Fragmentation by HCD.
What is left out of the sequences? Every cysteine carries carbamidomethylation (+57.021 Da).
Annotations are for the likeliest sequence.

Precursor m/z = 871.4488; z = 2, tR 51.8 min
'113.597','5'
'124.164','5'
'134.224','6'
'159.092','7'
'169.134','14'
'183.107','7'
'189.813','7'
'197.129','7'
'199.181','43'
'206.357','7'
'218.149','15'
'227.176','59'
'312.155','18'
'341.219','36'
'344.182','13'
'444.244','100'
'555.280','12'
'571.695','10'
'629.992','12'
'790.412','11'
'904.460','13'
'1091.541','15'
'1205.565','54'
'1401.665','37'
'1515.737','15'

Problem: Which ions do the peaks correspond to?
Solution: {"y2 +AK": 218.149, "y4 +PE": 444.244, "y7 +FAQ": 790.412, "y8 +N": 904.460, "y10 +DW": 1205.565, "y12 +PV": 1401.665, "y13 +N": 1515.737, "b2 +LL": 227.176, "b3 +N": 341.219, "y5-NH3": 555.280, "a2": 199.181, "internal-PV-CO": 169.134, "internal-PV": 197.129, "internal-PVD": 312.155, "immonium W": 159.092}

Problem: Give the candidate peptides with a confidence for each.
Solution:
* LLNPVDWNFAQPEAK (99%)

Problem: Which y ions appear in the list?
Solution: y2, y4, y7, y8, y10, y12 and y13.

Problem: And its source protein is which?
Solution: Protein CLN8 (CLN8, Q9UBY8), residues 257 to 271.

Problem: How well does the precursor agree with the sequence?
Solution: -0.3 ppm, based on a calculated m/z of 871.4490.